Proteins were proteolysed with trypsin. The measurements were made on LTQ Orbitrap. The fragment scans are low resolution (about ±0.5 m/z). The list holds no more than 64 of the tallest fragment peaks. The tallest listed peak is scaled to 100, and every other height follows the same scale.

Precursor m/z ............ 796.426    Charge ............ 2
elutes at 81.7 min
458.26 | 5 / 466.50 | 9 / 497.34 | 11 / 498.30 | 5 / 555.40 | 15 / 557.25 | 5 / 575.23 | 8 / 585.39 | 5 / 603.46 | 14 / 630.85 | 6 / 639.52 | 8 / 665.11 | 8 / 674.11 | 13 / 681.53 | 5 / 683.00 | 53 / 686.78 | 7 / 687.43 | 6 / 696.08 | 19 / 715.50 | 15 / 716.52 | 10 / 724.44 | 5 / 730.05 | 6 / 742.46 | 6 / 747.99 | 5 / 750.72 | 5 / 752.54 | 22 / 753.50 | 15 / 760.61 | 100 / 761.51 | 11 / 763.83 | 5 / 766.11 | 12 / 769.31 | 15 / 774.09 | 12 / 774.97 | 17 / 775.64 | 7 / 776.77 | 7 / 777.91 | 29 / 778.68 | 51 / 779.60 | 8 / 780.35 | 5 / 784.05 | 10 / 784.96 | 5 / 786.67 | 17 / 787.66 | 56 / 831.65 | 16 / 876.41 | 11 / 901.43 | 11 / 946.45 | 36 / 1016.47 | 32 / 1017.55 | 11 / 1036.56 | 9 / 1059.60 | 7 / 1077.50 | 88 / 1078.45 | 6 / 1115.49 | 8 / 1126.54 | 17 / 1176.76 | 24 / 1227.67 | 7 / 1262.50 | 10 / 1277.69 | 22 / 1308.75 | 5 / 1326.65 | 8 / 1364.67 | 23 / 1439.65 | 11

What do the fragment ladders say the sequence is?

Precursor at m/z 796.426 and 2+, hence neutral mass 1590.837 Da.

The y series goes from the C-terminus, and its starting value is water plus a proton (19.018):
y? 466.50: +447.48 = a gap, left open
y? 603.46: +136.96 = H
y? 831.65: +228.19 = tentatively D + L/I, or E + V, or M + P, or N + N, order unknown
y? 946.45: +114.80 = D
y? 1077.50: +131.05 = M
y? 1176.76: +99.26 = V
y? 1277.69: +100.93 = T
y? 1364.67: +86.98 = S
Going from the last y ion to the whole peptide (MH+): 227.17 = tentatively A + R, or K/Q + V, or L/I + N, order unknown

b ladder as read from the N-terminus, with a proton (1.007) as the base:
b? 876.41: +875.40 = a gap, left open
b? 1126.54: +250.13 = tentatively H + L/I, or S + Y, order unknown
b? 1227.67: +101.13 = T
b? 1326.65: +98.98 = V
b? 1439.65: +113.00 = L/I
Remainder from the last b ion to MH+ minus water: 134.18 = a gap, left open

Between the cleavages of b 876.41 and y 831.65, by the precursor mass: 115.21 = D
Between the cleavages of b 876.41 and y 603.46, by the precursor mass: 112.98 = L/I

Putting the steps together: [gap 227.17]STVMDDLHTVL[gap 134.18]. This is not a full sequence. L stands for leucine or isoleucine, which have the same mass.

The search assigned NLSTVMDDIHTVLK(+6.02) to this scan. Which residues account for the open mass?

Gap 227.17 -> NL (227.127)
Gap 134.18 -> K(+6.02) (134.115)
Peptide mass: 1590.838 Da (calculated).

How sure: secure, 99%
Assigned peaks: y4 466.50; y5 603.46; y7 831.65; y8 946.45; y9 1077.50; y10 1176.76; y11 1277.69; y11++ 639.52; y12 1364.67; y12++ 683.00; b8 876.41; b10 1126.54; b11 1227.67; b12 1326.65; b13 1439.65; y5-H2O 585.39; y9-H2O 1059.60; b5-H2O 497.34; b12-H2O 1308.75; parent-H2O++ 787.66; y9 isotope 1078.45